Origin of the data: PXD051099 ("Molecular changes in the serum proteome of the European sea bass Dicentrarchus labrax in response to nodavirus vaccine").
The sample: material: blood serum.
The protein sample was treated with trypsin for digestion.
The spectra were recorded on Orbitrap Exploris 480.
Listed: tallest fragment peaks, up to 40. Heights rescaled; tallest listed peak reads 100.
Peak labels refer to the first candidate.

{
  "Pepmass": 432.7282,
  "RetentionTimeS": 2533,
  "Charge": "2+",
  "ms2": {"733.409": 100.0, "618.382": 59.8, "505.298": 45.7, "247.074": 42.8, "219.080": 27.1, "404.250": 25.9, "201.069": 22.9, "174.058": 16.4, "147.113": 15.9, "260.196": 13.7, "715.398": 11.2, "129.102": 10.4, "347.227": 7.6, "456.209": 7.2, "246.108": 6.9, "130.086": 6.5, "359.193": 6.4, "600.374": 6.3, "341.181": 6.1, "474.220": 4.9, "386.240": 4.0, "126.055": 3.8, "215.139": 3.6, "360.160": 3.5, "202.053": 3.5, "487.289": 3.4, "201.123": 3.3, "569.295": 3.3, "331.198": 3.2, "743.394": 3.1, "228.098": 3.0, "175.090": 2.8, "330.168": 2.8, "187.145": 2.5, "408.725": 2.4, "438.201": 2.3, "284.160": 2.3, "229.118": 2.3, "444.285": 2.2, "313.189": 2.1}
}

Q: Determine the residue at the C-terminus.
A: That is lysine (K).

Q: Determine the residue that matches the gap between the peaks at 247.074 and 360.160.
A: A residue mass of 113.084, that of leucine or isoleucine (L/I), matches the observed gap of 113.086.

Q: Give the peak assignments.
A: 147.113 (y1); 260.196 (y2); 347.227 (y3); 404.250 (y4); 505.298 (y5); 618.382 (y6); 733.409 (y7); 247.074 (b2); 360.160 (b3); 129.102 (y1-H2O); 130.086 (y1-NH3); 386.240 (y4-H2O); 487.289 (y5-H2O); 600.374 (y6-H2O); 715.398 (y7-H2O); 219.080 (a2); 187.145 (internal LT-CO); 201.123 (internal SL); 215.139 (internal LT); 228.098 (internal TGS-H2O); 229.118 (internal DL); 246.108 (internal TGS); 330.168 (internal DLT); 359.193 (internal LTGS)

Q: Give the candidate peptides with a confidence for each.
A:
1) MDLTGSLK (99%)

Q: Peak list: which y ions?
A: y1, y2, y3, y4, y5, y6 and y7.

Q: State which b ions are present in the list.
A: b2 and b3.

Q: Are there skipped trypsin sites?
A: Zero missed sites.